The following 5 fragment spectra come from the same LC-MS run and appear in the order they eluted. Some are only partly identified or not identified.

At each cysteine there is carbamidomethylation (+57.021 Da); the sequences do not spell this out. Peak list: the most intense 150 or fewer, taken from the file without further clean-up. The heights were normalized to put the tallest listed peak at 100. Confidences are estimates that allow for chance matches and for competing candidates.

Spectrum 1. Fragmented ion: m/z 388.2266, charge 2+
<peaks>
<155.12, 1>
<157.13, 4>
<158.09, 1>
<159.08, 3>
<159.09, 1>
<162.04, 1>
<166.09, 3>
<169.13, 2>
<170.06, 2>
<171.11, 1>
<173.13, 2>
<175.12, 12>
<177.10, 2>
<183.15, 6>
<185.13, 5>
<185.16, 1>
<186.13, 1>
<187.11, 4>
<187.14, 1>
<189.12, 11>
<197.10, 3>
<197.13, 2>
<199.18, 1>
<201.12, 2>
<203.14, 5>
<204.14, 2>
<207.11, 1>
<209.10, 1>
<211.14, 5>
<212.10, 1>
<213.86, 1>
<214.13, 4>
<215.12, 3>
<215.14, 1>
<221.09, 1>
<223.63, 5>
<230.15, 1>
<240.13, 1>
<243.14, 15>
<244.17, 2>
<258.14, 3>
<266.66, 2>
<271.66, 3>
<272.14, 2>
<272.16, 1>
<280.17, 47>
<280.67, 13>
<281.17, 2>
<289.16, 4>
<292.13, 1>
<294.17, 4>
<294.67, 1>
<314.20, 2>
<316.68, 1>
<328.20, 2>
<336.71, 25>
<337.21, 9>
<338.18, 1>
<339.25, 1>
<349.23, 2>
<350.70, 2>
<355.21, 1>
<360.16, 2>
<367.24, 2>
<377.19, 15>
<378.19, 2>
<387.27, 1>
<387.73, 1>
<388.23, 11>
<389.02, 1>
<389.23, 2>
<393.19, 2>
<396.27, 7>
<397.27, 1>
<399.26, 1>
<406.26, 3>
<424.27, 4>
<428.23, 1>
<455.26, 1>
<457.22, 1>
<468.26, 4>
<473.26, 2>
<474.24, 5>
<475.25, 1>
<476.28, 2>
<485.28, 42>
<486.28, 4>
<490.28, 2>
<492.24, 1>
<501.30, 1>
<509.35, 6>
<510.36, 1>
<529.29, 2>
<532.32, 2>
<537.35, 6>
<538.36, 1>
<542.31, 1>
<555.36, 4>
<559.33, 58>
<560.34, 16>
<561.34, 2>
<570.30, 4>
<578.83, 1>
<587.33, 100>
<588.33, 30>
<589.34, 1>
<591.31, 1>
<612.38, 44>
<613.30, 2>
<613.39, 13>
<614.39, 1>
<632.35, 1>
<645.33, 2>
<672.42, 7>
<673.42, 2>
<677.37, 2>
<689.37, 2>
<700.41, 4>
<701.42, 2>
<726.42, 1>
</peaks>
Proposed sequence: YGRPLLG, probability 99%
Elemental formula: C36H58N10O9
Backbone bonds with an ion: 6 of 6
Peptide ends: one end was not made by the enzyme
Peak annotations:
mz,ion
171.11,y2-H2O
189.12,y2
221.09,b2
294.17,b5++
294.67,b5++ M+1
360.16,b3-NH3
367.24,RPL internal
377.19,b3
378.19,b3 M+1
388.23,parent++
399.26,y4
424.27,GRPL internal
457.22,b4-NH3
474.24,b4
475.25,b4 M+1
555.36,y5
559.33,a5
560.34,a5 M+1
561.34,a5 M+2
570.30,b5-NH3
587.33,b5
588.33,b5 M+1
589.34,b5 M+2
612.38,y6
613.39,y6 M+1
672.42,a6
673.42,a6 M+1
700.41,b6
701.42,b6 M+1

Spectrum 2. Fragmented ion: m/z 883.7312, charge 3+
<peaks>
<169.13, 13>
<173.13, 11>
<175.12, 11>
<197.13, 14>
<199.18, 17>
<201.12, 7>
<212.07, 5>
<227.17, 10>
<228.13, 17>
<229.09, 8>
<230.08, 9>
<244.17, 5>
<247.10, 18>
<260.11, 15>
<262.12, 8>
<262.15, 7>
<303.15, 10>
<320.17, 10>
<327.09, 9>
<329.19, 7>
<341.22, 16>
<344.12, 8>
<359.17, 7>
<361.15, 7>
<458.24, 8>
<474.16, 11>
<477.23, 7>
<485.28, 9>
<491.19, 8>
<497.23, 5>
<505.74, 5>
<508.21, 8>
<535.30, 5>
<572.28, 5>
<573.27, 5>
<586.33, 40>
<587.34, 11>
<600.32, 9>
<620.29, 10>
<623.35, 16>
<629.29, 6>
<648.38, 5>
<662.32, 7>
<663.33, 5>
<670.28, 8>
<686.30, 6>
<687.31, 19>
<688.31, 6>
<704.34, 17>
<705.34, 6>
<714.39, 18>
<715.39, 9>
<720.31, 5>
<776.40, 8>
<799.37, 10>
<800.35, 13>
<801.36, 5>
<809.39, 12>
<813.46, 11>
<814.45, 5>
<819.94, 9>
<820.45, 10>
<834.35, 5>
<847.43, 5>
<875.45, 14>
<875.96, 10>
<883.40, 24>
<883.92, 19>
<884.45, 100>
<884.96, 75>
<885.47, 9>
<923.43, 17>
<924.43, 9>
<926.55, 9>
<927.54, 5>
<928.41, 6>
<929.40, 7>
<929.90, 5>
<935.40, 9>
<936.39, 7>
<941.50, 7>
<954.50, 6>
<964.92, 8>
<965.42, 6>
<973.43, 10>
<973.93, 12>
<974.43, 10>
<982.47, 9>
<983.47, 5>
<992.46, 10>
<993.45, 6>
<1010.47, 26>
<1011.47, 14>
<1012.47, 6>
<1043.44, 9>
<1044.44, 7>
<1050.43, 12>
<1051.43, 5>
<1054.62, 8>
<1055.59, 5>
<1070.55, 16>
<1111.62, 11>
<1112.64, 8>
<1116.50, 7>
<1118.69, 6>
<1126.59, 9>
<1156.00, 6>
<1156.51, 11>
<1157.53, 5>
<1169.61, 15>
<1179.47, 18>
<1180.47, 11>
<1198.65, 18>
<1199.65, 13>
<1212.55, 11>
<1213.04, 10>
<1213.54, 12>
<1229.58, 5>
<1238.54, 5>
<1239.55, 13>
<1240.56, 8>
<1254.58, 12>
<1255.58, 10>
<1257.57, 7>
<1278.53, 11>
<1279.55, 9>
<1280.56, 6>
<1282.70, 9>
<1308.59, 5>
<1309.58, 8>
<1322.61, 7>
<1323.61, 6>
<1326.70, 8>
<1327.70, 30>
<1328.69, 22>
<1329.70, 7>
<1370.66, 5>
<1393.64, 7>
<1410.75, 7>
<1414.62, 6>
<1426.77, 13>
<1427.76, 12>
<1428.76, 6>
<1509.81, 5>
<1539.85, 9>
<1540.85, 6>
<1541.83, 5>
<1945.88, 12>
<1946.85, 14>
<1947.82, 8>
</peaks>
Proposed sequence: YRPSSAFNSPFCTTNSGAPVFNNN, probability 90%
Elemental formula: C115H165N33O38S
Backbone bonds with an ion: 11 of 23
Peptide ends: one end was not made by the enzyme
Peak annotations:
mz,ion
229.09,y2-H2O
230.08,y2-NH3
247.10,y2
303.15,b2-NH3
320.17,b2
344.12,y3-NH3
361.15,y3
458.24,PVFN internal
491.19,y4-NH3
505.74,b9++
508.21,y4
572.28,PVFNN internal
573.27,b5-H2O
662.32,b6
663.33,b6 M+1
687.31,y6-NH3
688.31,y6-NH3 M+1
704.34,y6
705.34,y6 M+1
800.35,b14-NH3++
809.39,b7
923.43,b8
924.43,b8 M+1
929.40,b17-NH3++
929.90,b17-NH3++ M+1
964.92,b18-NH3++
965.42,b18-NH3++ M+1
973.43,b18++
973.93,b18++ M+1
974.43,b18++ M+2
982.47,a9
983.47,a9 M+1
992.46,b9-H2O
993.45,b9-NH3
1010.47,b9
1011.47,b9 M+1
1012.47,b9 M+2
1116.50,y11-H2O
1254.58,b11
1255.58,b11 M+1
1414.62,b12

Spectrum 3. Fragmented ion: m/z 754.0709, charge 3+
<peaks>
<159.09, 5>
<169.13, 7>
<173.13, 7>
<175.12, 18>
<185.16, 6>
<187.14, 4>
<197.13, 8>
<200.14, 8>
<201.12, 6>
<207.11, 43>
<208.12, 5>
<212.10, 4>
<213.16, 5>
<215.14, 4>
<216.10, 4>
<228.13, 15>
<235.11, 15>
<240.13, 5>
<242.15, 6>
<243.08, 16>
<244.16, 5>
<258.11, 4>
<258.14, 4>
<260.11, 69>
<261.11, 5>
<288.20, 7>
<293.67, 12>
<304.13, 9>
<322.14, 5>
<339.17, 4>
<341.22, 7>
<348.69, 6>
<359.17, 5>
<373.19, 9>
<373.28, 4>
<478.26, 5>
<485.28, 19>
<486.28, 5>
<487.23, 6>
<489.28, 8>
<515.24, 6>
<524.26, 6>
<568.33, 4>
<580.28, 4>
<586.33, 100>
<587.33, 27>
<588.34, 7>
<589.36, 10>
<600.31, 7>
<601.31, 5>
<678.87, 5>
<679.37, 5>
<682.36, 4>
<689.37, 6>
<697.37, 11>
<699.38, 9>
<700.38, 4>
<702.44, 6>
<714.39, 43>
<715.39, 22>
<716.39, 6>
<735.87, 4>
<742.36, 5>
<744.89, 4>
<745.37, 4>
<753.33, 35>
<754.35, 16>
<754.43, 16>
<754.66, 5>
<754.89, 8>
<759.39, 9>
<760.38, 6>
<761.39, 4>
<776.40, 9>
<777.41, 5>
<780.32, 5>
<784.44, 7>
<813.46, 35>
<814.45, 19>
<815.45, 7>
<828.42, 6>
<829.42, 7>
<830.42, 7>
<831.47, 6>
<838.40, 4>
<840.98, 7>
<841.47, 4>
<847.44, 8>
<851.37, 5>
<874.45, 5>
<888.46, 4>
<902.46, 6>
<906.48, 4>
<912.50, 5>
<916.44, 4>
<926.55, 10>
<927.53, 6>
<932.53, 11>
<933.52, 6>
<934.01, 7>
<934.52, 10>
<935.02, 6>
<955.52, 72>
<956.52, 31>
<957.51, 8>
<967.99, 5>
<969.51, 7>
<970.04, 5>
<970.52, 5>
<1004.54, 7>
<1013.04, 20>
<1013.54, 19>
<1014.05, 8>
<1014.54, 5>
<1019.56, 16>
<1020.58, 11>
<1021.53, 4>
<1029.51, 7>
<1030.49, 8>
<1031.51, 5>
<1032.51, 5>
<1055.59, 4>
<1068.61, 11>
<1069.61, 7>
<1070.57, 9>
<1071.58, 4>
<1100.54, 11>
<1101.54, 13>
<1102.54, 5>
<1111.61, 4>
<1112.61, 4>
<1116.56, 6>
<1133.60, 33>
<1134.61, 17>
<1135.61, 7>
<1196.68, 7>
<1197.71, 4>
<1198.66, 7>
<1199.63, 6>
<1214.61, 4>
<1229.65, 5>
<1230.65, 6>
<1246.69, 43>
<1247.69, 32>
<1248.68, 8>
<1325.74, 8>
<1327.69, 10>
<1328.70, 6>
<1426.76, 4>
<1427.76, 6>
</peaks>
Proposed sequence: SFSAGEIEIEKIPVNEVEIR via the M+1 peak, probability 99%
Elemental formula: C100H163N25O34
Backbone bonds with an ion: 11 of 19
Peak annotations:
mz,ion
175.12,y1
207.11,a2
208.12,a2 M+1
216.10,SAG internal
235.11,b2
258.11,AGE internal
288.20,y2
304.13,b3-H2O
322.14,b3
478.26,y8++
742.36,y6-NH3
759.39,y6
784.44,y13++
840.98,y14++
916.44,b9-H2O
934.01,y16++
955.52,y8
956.52,y8 M+1
1013.04,y18++
1013.54,y18++ M+1
1014.05,y18++ M+2
1014.54,y18++ M+3
1068.61,y9
1069.61,y9 M+1
1325.74,y11

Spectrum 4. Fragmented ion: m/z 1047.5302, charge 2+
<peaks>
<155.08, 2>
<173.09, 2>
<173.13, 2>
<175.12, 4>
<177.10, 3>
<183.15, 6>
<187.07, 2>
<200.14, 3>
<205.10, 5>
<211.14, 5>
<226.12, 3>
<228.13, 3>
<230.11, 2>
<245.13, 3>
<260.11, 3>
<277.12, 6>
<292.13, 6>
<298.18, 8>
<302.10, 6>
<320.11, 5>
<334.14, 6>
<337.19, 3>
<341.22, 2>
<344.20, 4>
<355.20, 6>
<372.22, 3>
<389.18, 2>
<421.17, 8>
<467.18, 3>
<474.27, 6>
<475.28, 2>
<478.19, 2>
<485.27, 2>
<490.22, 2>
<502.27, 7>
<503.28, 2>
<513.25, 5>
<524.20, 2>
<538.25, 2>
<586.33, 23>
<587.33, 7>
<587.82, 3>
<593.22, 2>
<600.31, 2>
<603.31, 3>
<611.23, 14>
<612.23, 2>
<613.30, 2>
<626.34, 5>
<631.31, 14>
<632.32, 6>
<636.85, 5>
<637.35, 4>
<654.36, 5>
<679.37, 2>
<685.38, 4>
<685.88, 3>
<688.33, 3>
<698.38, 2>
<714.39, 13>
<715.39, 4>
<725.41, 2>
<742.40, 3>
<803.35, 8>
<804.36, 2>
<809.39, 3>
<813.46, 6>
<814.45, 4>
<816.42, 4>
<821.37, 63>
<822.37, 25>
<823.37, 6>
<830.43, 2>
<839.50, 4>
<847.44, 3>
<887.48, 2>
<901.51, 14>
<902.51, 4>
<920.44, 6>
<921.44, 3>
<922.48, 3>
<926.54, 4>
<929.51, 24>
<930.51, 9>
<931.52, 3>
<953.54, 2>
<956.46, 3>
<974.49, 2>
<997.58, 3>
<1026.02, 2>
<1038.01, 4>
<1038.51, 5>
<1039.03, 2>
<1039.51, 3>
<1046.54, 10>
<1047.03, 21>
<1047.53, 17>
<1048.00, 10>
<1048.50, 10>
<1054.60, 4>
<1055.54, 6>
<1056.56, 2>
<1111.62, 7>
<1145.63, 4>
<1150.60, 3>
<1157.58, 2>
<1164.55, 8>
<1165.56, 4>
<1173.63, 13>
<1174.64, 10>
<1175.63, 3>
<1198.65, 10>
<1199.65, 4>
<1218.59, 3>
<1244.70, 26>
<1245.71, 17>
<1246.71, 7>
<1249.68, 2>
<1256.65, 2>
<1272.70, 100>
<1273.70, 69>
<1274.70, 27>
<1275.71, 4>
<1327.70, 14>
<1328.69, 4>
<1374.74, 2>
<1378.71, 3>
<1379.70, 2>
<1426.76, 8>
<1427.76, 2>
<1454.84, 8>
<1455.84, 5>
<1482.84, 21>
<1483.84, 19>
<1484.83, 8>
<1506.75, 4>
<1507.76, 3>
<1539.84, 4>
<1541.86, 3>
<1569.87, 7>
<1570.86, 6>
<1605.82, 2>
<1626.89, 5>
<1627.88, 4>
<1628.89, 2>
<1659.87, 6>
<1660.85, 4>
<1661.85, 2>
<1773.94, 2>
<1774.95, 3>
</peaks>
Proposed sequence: TAGEEVQEVDIISAIEFDK via the M+1 peak, probability 45%; none of these, probability 55%
Peak annotations:
mz,ion
155.08,b2-H2O
173.09,b2
230.11,b3
538.25,y4
809.39,y7
922.48,y8
1038.01,parent-H2O++
1038.51,parent-H2O++ M+1
1150.60,y10
1249.68,y11
1378.71,y12
1379.70,y12 M+1
1506.75,y13
1507.76,y13 M+1
1605.82,y14

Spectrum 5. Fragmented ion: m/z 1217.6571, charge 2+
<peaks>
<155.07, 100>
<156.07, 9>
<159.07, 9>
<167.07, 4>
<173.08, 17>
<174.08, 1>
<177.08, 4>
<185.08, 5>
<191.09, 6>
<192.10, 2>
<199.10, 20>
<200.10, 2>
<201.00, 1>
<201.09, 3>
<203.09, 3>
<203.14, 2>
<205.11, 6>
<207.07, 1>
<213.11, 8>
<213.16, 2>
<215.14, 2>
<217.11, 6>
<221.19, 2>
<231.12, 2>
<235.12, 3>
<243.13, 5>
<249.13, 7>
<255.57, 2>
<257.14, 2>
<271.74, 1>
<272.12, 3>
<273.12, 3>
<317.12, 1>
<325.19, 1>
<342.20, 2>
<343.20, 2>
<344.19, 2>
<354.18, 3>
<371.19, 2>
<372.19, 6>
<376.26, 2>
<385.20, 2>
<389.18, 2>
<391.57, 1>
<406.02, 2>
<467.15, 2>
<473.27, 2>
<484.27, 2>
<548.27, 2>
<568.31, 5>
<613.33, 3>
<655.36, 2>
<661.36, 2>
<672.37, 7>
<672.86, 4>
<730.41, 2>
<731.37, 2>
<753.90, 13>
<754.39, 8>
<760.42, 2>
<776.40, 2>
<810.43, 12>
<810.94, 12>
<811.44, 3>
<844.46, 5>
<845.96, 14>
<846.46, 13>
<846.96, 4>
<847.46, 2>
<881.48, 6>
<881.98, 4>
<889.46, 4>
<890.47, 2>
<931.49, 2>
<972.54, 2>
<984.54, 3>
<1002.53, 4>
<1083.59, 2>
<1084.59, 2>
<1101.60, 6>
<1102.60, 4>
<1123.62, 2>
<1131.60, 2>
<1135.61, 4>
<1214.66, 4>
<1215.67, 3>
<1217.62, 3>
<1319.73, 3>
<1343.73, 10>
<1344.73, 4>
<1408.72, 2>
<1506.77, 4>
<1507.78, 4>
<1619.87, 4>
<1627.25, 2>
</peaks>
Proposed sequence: VGSGAPVYLSAVLEYLAAEVLELA, probability 99%
Elemental formula: C113H180N24O35
Backbone bonds with an ion: 12 of 23
Peptide ends: one end was not made by the enzyme
Peak annotations:
mz,ion
203.14,y2
344.19,a5
354.18,b5-H2O
372.19,b5
568.31,b7
655.36,y6-H2O
731.37,b8
844.46,b9
931.49,b10
1002.53,b11
1083.59,b12-H2O
1084.59,b12-H2O M+1
1101.60,b12
1102.60,b12 M+1
1214.66,b13
1215.67,b13 M+1
1343.73,b14
1344.73,b14 M+1
1506.77,b15
1507.78,b15 M+1
1619.87,b16

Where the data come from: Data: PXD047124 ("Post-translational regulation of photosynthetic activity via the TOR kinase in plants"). Species: Nicotiana benthamiana. The sample: material: leaf; treatment: AZD-8055 (TOR inhibitor); dose: 10 µM. The digestion used trypsin. Spectra from Q Exactive, fragmentation method HCD.